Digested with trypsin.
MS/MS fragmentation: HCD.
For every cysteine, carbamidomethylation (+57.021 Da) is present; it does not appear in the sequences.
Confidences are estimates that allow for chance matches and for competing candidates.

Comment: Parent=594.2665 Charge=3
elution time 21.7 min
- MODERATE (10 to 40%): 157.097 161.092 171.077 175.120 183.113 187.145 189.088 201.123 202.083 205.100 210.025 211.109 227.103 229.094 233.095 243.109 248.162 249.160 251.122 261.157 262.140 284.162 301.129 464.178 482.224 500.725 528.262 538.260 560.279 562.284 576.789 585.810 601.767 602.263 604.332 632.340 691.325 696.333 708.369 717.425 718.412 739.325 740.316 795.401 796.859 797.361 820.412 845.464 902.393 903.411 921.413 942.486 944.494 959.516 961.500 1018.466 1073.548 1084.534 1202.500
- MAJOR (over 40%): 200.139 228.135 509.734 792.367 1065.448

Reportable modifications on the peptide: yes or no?
Nope.

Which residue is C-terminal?
The residue is lysine (K).

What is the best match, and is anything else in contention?
STLNYHYYEQGYDK
Conf.: 99%

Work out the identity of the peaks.
161.09 a2 | 171.08 b2-H2O | 189.09 b2 | 262.14 y2 | 284.16 b3-H2O | 464.18 int QGYD | 482.22 y4 | 601.77 y9²⁺ | 602.26 y9²⁺ M+1 | 739.33 y6 | 740.32 y11²⁺ | 796.86 y12²⁺ | 902.39 y7 | 1065.45 y8 | 1202.50 y9

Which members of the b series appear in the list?
b2.

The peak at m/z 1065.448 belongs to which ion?
That's y8 at m/z 1065.448, in other words the last 8 residues (YYEQGYDK), charge 1+.

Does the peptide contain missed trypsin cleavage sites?
No missed cleavages.